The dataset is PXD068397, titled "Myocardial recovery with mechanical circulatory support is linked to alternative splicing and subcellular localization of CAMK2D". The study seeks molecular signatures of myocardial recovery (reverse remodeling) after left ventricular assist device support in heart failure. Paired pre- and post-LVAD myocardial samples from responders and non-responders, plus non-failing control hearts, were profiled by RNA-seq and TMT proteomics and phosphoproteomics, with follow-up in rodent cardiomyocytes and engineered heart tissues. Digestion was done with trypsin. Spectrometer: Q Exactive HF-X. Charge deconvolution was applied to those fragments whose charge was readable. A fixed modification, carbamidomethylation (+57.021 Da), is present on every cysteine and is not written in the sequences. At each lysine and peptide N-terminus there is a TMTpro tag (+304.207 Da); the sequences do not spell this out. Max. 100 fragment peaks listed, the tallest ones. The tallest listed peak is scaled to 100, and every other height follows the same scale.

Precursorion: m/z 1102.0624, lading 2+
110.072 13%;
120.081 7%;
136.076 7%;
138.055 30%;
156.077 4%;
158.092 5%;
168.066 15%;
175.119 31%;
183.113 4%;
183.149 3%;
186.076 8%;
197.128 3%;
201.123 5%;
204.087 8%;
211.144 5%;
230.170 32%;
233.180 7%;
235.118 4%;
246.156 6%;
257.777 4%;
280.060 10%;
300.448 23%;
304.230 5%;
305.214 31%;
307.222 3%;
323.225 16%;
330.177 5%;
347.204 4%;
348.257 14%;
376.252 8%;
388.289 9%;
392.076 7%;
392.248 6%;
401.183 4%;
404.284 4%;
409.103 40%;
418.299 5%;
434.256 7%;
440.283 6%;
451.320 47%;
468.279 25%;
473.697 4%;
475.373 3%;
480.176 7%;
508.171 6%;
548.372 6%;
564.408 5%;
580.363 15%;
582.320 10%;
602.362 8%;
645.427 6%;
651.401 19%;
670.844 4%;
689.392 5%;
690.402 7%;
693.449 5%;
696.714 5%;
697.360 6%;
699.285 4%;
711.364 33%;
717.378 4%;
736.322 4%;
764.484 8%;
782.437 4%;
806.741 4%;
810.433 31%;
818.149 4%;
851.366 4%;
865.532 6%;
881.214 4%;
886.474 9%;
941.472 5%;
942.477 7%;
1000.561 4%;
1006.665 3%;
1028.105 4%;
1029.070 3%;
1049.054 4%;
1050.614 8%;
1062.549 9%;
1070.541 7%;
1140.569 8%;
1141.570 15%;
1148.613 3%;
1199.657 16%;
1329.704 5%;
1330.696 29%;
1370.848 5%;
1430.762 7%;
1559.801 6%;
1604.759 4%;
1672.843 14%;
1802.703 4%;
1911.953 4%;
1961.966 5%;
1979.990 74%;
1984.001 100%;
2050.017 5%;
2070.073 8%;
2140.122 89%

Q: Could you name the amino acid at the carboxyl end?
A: Arginine, R.

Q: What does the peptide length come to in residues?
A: Residue count: 17.

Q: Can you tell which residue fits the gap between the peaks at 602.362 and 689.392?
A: The separation is 87.030, consistent with serine (S) at residue mass 87.032.

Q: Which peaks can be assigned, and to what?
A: y1 +R (175.119), y2 +A (246.156), y3 +T (347.204), y6 +AAL (602.362), y7 +S (689.392), b1 +Y (468.279), b2 +N (582.320), b3 +E (711.364), b4 +V (810.433), b5 +M (941.472), b7 +QA (1140.569), y1-NH3 (158.092), y3-NH3 (330.177), y9-CH4SO (886.474), y13-CH4SO (1329.704), a1 (440.283), a4 (782.437), Y immonium (136.076), intact tag (305.214)

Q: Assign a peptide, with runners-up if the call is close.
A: YNEVMQALNM(ox)SAALTAR
P(correct): 0.99
Competing matches: none found

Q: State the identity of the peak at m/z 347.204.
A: m/z 347.204: y3, the last 3 residues (TAR), charge 1+.

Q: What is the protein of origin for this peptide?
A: Ryanodine receptor 2 (RYR2, Q92736), residues 1944 to 1960.

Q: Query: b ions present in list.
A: b1, b2, b3, b4, b5 and b7.